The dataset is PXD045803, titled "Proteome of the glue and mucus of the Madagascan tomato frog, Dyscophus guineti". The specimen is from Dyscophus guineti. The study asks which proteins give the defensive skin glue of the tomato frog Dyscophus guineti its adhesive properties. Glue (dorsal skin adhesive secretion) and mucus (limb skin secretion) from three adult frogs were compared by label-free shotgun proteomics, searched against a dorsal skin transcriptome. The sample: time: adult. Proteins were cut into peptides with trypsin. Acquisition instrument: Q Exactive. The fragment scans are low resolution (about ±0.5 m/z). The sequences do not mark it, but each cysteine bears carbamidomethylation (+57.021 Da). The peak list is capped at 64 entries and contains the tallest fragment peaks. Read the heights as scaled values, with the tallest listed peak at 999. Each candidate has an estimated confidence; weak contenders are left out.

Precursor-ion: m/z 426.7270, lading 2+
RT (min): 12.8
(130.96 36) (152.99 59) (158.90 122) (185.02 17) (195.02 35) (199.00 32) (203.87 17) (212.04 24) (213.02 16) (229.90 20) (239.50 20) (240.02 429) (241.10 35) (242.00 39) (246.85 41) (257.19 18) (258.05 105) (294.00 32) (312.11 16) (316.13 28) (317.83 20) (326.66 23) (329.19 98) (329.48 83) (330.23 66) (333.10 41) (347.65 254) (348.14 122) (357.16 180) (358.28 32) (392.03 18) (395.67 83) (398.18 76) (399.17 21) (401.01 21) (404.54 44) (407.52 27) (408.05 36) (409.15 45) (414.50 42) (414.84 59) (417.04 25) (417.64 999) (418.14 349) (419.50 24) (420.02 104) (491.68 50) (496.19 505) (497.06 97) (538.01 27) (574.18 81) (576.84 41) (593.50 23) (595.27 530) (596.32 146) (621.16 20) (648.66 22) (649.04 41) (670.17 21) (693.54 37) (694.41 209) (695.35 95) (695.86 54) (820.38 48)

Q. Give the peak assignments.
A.
y3 +EGK	333.10
y4 +Y	496.19
y5 +V	595.27
y6 +V	694.41
y6²⁺	347.65
y7²⁺ +T	398.18
b2 +GT	158.90
b3 +V	258.05
b4 +V	357.16
y3-NH3	316.13
b3-H2O	240.02
a2	130.96
a4	329.19
prec-H2O²⁺	417.64
b4 13C	358.28
y4 13C	497.06
y5 13C	596.32
y6 13C	695.35

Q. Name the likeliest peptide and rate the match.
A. GTVVYEGK (confident)

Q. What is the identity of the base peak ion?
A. Assignment for m/z 417.64: prec-H2O²⁺, i.e. the whole peptide after loss of water.

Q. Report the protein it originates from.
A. PRIT domain-containing protein (A0AAU7BBB6), residues 2783 to 2790.